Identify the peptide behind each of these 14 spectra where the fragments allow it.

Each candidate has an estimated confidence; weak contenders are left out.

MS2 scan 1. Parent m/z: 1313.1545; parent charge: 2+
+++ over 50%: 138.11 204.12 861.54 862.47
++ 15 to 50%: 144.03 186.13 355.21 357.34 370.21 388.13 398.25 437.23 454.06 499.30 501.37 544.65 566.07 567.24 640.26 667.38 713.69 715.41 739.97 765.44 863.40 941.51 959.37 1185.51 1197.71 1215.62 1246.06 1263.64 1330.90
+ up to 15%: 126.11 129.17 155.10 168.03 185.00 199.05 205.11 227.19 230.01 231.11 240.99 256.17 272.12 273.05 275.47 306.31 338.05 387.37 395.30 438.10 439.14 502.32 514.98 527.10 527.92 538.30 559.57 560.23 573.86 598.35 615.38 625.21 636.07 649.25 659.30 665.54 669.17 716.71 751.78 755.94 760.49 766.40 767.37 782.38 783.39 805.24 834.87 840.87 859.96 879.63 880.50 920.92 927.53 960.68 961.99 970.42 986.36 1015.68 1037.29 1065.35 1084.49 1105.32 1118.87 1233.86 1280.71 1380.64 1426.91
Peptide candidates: not identified

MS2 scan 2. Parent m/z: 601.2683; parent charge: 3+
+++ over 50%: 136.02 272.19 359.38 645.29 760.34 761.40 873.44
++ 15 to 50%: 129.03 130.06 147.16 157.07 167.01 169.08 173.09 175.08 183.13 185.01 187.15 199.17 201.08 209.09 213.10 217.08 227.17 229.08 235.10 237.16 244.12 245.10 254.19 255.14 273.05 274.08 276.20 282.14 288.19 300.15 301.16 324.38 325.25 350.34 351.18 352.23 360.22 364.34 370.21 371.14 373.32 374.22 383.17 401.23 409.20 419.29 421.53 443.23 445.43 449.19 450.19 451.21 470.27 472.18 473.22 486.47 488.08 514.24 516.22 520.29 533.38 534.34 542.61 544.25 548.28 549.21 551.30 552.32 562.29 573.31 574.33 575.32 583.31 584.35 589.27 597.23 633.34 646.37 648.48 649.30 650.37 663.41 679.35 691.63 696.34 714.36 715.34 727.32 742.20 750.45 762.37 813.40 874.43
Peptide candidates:
1. VTS(ph)PTTYVLDEDEPR	50%
2. VTSPT(ph)TYVLDEDEPR	25%
3. VTSPTT(ph)YVLDEDEPR	20%
Localization is not certain.
Labelled peaks, taking the likeliest candidate: y1 175.08, y2 272.19, y3 401.23, y4 516.22, y5 645.29, y6 760.34, y7 873.44, y1-H2O 157.07, y2-H2O 254.19, y3-H2O 383.17, b2-H2O 183.13, b6-H2O 649.30, a2 173.09, b2 or y3++ 201.08, immonium Y 136.02, y5 M+1 646.37, y6 M+1 761.40, y7 M+1 874.43

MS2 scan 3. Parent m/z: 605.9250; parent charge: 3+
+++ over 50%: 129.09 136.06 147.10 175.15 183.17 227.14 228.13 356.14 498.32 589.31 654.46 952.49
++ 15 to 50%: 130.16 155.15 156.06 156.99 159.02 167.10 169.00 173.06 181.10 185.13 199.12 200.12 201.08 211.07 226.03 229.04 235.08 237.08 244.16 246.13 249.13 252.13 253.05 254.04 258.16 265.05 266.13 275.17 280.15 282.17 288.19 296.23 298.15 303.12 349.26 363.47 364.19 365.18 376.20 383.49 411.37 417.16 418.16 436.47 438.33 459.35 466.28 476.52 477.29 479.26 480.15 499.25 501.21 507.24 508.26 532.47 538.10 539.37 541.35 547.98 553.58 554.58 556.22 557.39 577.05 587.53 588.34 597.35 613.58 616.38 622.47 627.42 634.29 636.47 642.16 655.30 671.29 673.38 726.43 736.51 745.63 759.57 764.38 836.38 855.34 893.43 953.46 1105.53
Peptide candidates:
1. MPS(ph)IPEEPEHGDLER	99%
Modifications: phosphorylation on S3; Formula: C73H115N20O30PS; Share of listed intensity explained: 18%; Residues whose order the peaks leave open: M1-I4, P5-E6, L13-E14
Labelled peaks: y1 175.15, y3 417.16, y4 532.47, y5 589.31, y6 726.43, y7 855.34, y8 952.49, y9++ 541.35, y11++ 654.46, b3-H3PO4 298.15, b5-H3PO4 508.26, a2 201.08, y8 M+1 953.46

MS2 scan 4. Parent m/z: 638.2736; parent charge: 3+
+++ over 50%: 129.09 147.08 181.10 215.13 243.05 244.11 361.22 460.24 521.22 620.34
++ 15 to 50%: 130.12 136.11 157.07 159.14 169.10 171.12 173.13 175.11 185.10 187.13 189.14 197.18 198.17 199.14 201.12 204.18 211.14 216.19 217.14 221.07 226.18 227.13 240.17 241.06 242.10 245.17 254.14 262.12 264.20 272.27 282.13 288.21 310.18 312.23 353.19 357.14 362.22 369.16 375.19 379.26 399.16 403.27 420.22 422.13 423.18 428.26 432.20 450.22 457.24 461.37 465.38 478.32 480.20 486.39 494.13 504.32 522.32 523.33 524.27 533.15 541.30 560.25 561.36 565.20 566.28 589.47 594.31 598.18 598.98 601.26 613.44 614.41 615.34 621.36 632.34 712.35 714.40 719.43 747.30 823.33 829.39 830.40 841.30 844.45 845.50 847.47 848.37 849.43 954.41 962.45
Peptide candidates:
1. LELSEDS(ph)PNSEQELDK	80%
2. LELS(ph)EDSPNSEQELDK	15%
Localization is not certain.
Labelled peaks, taking the likeliest candidate: y1 147.08, y2 262.12, y3 375.19, y4 504.32, y5 632.34, y7 848.37, y8 962.45, b2 243.05, b9++ 533.15, y1-H2O 129.09, y3-H2O 357.14, a2 215.13, y7 M+1 849.43

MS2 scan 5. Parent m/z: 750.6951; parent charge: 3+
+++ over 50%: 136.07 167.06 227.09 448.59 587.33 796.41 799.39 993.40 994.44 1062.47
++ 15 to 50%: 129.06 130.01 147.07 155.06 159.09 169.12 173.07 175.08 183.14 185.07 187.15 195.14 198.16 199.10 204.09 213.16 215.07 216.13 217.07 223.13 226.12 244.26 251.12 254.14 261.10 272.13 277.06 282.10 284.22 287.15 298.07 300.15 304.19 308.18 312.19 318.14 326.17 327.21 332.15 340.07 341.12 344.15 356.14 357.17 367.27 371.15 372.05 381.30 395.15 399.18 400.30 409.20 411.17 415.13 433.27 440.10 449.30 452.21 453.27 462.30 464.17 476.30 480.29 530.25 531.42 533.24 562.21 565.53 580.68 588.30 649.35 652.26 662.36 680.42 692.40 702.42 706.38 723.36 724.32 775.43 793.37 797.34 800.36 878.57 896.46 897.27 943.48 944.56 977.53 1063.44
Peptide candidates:
1. TPTVPDLPGVLPS(ph)PPDGPEER	99%
Modifications: phosphorylation on S13; Formula: C96H153N24O36P; Share of listed intensity explained: 26%; Residues whose order the peaks leave open: T1-P2, P5-L7, P8-V10
Labelled peaks: y1 175.08, y2 304.19, y3 433.27, y4 530.25, y5 587.33, y6 702.42, y7 799.39, y7++ 400.30, y8 896.46, y9 1063.44, y10++ 580.68, b2 199.10, b3 300.15, b4 399.18, b7 724.32, b10 977.53, y2-NH3 287.15, a3 272.13, b7-H2O or y13-H2O++ 706.38, y5 M+1 588.30, y7 M+1 800.36, y8 M+1 897.27

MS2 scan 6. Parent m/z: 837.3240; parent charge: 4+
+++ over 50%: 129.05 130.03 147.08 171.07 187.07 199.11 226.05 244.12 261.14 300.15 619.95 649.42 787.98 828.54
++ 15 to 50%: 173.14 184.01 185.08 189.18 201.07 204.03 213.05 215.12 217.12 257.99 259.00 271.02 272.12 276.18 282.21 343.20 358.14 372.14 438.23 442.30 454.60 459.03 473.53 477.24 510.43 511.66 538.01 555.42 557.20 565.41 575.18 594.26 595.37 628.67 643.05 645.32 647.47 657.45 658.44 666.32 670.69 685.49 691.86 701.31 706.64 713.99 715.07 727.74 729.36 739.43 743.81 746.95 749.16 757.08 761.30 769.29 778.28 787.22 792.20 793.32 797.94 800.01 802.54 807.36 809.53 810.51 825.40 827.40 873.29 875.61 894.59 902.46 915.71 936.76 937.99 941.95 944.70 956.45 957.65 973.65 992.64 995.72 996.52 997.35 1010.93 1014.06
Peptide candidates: no peptide assigned

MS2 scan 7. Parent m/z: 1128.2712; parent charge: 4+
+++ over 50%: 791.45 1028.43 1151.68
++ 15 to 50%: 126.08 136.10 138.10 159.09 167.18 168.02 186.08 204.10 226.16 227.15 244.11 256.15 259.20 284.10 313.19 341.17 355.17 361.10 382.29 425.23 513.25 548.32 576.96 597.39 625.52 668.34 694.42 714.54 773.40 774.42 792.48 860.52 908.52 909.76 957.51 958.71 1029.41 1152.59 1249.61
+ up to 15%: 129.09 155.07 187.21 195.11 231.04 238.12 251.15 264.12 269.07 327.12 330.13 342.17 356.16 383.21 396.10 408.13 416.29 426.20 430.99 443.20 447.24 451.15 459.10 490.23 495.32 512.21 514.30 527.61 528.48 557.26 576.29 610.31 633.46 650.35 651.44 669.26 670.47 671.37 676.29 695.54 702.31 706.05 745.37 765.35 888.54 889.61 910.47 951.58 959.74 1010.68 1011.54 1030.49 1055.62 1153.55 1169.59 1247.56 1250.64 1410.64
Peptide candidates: unassigned

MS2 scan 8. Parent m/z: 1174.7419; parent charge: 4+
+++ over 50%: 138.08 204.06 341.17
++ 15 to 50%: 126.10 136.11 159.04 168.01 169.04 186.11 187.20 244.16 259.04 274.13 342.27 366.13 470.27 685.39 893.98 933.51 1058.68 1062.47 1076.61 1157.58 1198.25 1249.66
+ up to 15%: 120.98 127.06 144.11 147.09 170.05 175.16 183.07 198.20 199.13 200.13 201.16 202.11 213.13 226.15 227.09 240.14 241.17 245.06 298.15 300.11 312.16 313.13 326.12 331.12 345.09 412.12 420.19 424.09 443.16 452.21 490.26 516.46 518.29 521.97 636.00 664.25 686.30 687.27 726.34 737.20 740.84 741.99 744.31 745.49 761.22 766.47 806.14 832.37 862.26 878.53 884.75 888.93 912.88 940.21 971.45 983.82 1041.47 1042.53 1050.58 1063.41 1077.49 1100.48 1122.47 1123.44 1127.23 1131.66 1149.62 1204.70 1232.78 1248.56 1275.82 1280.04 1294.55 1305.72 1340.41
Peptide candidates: none found

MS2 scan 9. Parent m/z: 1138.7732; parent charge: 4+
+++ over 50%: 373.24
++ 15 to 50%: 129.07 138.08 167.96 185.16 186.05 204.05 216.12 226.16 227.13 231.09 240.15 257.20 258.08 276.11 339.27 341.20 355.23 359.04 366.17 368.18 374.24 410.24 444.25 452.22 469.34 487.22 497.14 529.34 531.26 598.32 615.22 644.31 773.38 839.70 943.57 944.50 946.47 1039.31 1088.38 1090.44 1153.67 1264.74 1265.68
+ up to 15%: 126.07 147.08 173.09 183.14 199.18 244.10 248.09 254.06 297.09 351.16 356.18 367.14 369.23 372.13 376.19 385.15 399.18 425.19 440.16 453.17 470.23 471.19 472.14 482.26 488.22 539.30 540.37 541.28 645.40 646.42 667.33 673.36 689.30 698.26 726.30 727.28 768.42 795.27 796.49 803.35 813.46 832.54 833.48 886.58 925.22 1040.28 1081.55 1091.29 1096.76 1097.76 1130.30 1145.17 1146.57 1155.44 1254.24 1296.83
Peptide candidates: none found

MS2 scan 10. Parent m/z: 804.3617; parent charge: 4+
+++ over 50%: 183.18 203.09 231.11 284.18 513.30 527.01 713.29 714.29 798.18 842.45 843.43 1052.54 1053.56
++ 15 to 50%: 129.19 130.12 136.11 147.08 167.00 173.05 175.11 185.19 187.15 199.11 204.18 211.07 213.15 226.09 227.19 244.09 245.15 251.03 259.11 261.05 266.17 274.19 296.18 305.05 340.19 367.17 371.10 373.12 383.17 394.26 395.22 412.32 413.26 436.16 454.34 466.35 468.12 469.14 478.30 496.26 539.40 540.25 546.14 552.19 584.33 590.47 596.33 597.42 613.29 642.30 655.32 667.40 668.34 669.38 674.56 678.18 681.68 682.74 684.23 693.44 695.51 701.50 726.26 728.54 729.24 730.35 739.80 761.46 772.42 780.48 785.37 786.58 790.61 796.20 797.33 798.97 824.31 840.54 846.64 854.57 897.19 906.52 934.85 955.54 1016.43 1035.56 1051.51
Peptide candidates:
1. TEAS(ph)PESMLSPSHGSNLIEDPLEAETQHK	85%
2. TEASPESMLS(ph)PSHGSNLIEDPLEAETQHK	10%
Localization is not certain.
Modifications: phosphorylation on S4; Formula: C131H209N36O54PS; Share of listed intensity explained: 30%; Residues whose order the peaks leave open: T1-E2, A3-S4, P5-S10, P11-E19
Labelled peaks, taking the likeliest candidate: y1 147.08, y2 284.18, y3 412.32, y4 513.30, y5 642.30, y6 713.29, y7 842.45, y8 955.54, y8++ 478.30, y9 1052.54, y10++ 584.33, y19++ 1051.51, b2 231.11, b4 469.14, y2-H2O 266.17, y3-H2O 394.26, y3-NH3 395.22, y4-NH3 496.26, y9-NH3 1035.56, b5-H3PO4 468.12, b17-H3PO4++ 854.57, a2 203.09, a3 274.19, y9 M+1 1053.56

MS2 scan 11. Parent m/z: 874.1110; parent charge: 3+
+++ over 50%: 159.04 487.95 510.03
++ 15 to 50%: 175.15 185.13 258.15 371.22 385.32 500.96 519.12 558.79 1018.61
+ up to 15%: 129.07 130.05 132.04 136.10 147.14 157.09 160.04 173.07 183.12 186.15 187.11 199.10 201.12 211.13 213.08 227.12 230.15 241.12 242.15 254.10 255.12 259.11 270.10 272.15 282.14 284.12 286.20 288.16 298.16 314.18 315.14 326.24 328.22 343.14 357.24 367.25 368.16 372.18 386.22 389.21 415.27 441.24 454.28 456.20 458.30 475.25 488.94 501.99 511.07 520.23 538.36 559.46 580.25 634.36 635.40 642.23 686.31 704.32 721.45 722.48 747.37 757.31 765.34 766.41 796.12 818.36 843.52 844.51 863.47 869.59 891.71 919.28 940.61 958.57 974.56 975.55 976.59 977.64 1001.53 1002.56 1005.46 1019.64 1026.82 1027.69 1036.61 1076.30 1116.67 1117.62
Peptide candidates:
1. LAWVGDVFTTTPTDPRPLTS(ph)PLR	90%
2. LAWVGDVFTTTPTDPRPLT(ph)SPLR	5%
Localization is not certain.
Modifications: phosphorylation on S20; Formula: C116H183N30O37P; Share of listed intensity explained: 37%; Residues whose order the peaks leave open: L1-A2, V4-V7, F8-D14, P15-R16, P17-S20
Labelled peaks, taking the likeliest candidate: y1 175.15, y2 288.16, y3 385.32, y7 863.47, y9 1116.67, y9++ 558.79, y16++ 940.61, b2 185.13, b3 371.22, y3-H2O 367.25, y4-H3PO4 454.28, y8-H2O 1001.53, y9-H3PO4 1018.61, y9-H3PO4++ 510.03, y16-H3PO4++ 891.71, a2 or y1-H2O 157.09, immonium W 159.04, y3 M+1 386.22, y9 M+1 1117.62

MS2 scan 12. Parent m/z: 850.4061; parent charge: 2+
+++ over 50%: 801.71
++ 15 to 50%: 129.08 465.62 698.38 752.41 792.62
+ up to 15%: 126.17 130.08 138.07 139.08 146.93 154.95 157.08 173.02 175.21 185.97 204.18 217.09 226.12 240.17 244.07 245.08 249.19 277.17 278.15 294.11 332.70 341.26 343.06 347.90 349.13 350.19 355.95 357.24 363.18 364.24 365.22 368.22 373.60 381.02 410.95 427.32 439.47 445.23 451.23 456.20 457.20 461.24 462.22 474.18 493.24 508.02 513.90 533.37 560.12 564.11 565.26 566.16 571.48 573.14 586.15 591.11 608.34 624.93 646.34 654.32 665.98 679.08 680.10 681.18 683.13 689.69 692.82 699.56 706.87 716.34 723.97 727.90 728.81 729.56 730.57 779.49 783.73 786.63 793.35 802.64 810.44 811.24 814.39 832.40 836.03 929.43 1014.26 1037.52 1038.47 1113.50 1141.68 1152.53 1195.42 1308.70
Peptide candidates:
1. RHSS(ph)DINHLVTQGR	95%
2. RHS(ph)SDINHLVTQGR	5%
Localization is not certain.
Modifications: phosphorylation on S4; Formula: C66H111N26O25P; Share of listed intensity explained: 36%; Residues whose order the peaks leave open: R1-H2, S3-S4, I6-N7, H8-V10, T11-G13
Labelled peaks, taking the likeliest candidate: y1 175.21, y4 461.24, y7 810.44, y9 1037.52, y10 1152.53, b2 294.11, y1-H2O 157.08, y7-NH3 793.35, y12-H3PO4 1308.70, b2-NH3 277.17, b3-H2O 363.18, b5-H3PO4 565.26, b8-H3PO4 929.43, b8-H3PO4++ 465.62, b10-H3PO4 1141.68, a1 129.08, precursor-H3PO4++ 801.71, b5-H3PO4 M+1 566.16, y9 M+1 1038.47

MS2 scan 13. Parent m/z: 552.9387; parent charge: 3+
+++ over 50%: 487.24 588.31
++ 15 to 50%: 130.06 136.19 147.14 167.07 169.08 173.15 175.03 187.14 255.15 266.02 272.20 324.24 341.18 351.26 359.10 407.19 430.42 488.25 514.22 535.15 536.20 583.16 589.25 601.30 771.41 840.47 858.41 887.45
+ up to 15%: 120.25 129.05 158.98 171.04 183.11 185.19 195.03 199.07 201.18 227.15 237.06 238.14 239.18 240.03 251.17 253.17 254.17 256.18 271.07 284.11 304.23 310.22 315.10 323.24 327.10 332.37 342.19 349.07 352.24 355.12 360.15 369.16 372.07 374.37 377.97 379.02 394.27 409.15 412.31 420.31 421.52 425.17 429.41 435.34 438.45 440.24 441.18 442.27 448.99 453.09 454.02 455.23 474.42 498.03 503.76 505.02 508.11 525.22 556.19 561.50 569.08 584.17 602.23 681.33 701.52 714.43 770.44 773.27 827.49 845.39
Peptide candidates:
1. LSPAYS(ph)LGSLTGASPR	55%
2. LS(ph)PAYSLGSLTGASPR	35%
3. LSPAYSLGS(ph)LTGASPR	5%
Localization is not certain.
Labelled peaks, taking the likeliest candidate: y1 175.03, y2 272.20, y5 487.24, y6 588.31, y9 845.39, b2 201.18, b4 369.16, b8++ 435.34, y2-NH3 255.15, b2-H2O 183.11, b7-H3PO4 714.43, b9-H3PO4 858.41, a2 173.15, b6-H3PO4 or b13-H3PO4++ 601.30, b8-H3PO4 or y8-NH3 771.41, y5 M+1 488.25, y6 M+1 589.25

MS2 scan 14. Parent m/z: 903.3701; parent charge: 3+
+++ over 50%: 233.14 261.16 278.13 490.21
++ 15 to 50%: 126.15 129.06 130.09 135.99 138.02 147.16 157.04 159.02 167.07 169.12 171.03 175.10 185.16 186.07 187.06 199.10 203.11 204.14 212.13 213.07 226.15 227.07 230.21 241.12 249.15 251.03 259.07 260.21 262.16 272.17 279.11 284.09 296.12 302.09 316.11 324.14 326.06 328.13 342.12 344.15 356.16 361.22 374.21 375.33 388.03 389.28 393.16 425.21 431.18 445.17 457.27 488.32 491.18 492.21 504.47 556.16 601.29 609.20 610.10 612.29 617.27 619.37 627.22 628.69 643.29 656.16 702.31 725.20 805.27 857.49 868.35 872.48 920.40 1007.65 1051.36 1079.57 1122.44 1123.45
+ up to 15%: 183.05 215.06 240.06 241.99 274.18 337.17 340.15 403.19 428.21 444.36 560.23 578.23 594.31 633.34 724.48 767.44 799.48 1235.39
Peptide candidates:
1. TTS(ph)PEEMQTQPYIAMDWEPDMK	85%
2. TTSPEEMQT(ph)QPYIAMDWEPDMK	10%
Localization is not certain.
Modifications: phosphorylation on S3; Formula: C113H171N26O43PS3; Share of listed intensity explained: 26%; Residues whose order the peaks leave open: S3-E6, M7-I13
Labelled peaks, taking the likeliest candidate: y1 147.16, y2 278.13, y3 393.16, y4 490.21, y5 619.37, y6 805.27, y7 920.40, y8 1051.36, y9 1122.44, b2 203.11, b6 725.20, y1-H2O 129.06, y5-H2O 601.29, b6-H3PO4 627.22, a2 175.10, a3 342.12, immonium Y 135.99, immonium W 159.02, y4 M+1 491.18, y9 M+1 1123.45

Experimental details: The sample analysed here came from Mus musculus. Data were collected on Orbitrap Fusion Lumos. The fragment scans are low resolution (about ±0.5 m/z).